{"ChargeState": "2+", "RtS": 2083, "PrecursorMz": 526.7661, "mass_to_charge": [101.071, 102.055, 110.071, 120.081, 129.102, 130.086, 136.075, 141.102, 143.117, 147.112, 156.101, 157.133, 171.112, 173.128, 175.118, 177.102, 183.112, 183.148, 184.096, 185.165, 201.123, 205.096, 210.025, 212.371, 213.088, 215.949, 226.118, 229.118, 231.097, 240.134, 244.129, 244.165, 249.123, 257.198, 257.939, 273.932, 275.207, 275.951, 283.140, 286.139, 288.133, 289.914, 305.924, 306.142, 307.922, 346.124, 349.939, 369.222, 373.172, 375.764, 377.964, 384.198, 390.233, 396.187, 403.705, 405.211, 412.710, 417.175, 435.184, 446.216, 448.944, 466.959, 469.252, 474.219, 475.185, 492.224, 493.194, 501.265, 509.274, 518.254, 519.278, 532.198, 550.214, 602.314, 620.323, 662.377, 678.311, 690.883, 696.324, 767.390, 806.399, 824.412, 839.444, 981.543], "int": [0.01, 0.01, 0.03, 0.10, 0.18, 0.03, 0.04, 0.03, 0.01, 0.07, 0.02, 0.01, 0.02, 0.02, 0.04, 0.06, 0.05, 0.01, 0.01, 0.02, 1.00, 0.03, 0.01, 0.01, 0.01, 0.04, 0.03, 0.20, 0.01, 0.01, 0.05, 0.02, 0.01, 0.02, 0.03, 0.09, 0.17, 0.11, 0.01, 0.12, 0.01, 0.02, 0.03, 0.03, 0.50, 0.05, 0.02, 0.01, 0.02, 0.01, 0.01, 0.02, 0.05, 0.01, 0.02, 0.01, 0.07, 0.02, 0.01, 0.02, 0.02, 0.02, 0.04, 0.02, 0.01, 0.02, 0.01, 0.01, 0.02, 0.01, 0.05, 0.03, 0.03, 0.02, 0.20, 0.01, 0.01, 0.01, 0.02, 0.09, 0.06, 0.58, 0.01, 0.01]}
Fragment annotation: 147.112 is y1 +K; 275.207 is y2 +K; 390.233 is y3 +D; 519.278 is y4 +E; 620.323 is y5 +T; 767.390 is y6 +F; 384.198 is y6++; 824.412 is y7 +G; 412.710 is y7++; 469.252 is y8++ +L; 229.118 is b2 +DL; 286.139 is b3 +G; 129.102 is y1-H2O; 130.086 is y1-NH3; 257.198 is y2-H2O; 501.265 is y4-H2O; 602.314 is y5-H2O; 806.399 is y7-H2O; 403.705 is y7-H2O++; 201.123 is a2; 518.254 is precursor-NH3++; 143.117 is int LG-CO; 171.112 is int LG; 177.102 is int GF-CO; 205.096 is int GF; 213.088 is int TE-H2O; 231.097 is int TE; 244.129 is int DK; 249.123 is int FT; 288.133 is int GFT-H2O; 306.142 is int GFT; 346.124 is int TED; 373.172 is int EDK; 435.184 is int GFTE; 474.219 is int TEDK; 493.194 is int FTED; 102.055 is Imm-E; 120.081 is Imm-F
Candidate sequences:
  DLGFTEDKK | very strong, 99%
Modifications: none
Molecular formula: C46H73N11O17
Theoretical neutral mass: 1051.5186 Da
Explained intensity: 69%
Bonds covered: 8 of 8
Protein's organism: Mus musculus

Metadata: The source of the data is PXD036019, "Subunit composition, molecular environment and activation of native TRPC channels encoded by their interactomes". Species listed for the study: Mus musculus and Rattus norvegicus. Sample details: material: brain plasma membrane-enriched fraction; genotype: TRPC1 knockout; treatment: affinity purification with anti-TRPC1 antibodies (1A+1B); extract: solubilised in ComplexioLyte CL-91. The sample was digested using trypsin.